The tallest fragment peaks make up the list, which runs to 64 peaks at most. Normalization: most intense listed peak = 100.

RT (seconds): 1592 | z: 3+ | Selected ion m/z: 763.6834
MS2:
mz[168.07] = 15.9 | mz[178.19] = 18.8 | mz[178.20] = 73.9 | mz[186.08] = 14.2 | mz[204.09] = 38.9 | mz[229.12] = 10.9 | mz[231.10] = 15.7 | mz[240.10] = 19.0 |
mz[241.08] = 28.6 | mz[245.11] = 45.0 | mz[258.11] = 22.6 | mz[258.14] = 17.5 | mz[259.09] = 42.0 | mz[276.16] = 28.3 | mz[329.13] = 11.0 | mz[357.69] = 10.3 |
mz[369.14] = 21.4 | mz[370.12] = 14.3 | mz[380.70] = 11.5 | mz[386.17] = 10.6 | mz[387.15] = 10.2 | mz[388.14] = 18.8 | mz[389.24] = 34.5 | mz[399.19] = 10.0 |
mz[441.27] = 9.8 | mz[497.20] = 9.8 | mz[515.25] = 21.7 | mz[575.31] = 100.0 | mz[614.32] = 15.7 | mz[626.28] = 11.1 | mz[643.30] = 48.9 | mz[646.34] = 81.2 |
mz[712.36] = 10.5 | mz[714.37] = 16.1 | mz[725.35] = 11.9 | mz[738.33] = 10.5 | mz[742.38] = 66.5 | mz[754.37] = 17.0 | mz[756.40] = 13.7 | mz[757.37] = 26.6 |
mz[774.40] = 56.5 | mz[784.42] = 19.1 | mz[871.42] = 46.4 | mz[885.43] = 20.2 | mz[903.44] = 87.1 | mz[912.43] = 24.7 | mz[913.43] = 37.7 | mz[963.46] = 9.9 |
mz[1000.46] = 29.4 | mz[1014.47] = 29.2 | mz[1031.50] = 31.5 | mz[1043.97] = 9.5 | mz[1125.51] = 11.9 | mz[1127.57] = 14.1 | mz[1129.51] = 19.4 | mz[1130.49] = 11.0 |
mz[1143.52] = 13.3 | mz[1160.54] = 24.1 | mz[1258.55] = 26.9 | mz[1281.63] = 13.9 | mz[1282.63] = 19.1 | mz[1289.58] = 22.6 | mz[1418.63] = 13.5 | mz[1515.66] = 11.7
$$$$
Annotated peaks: internal VE = 229.12, internal EE-CO = 231.10, internal EQ-H2O = 240.10, internal EE-H2O = 241.08, internal EQ = 258.11, y2-H2O+ = 258.14, internal EE = 259.09, y2+ = 276.16, internal EEQ-H2O = 369.14, internal EEE-H2O = 370.12, internal QEQ = 386.17, internal EEQ = 387.15, internal EEE = 388.14, y3+ = 389.24, b5+ = 515.25, y5+ = 575.31, b6-NH3+ = 626.28, b6+ = 643.30, y6+ = 646.34, b7-NH3+ = 725.35, b7+ = 742.38, y7-H2O+ = 756.40, y7-NH3+ = 757.37, y7+ = 774.40, b8+ = 871.42, y8-H2O+ = 885.43, y8+ = 903.44, b9+ = 1000.46, y9-NH3+ = 1014.47, y9+ = 1031.50, b10+ = 1129.51, y10-NH3+ = 1143.52, y10+ = 1160.54, b11+ = 1258.55, y11+ = 1289.58, y12+ = 1418.63, b13+ = 1515.66
Call: GAKEEQVEEEEQEQAGEIEK
Probability: 99%
Mods: none
Chemical formula: C93H149N25O42
Error: -0.4 ppm
Explained intensity: 68%
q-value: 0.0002
Species: Physcomitrium patens
Observed mass: 2288.028 Da
Stretches of unproven order: G1-E5, G16-E17, E19-K20

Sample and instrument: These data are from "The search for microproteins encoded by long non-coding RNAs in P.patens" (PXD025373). The sample comes from Physcomitrium patens. Peptidomic mass spectrometry of the moss Physcomitrella patens was used to validate translation of small open reading frames predicted in long non-coding RNAs. Recorded for this sample: material: gametophore; extract: endogenous peptides. Note that the peptides were measured with no protease digestion. The peptide ions were fragmented by HCD; the mass spectrometer was Q Exactive HF.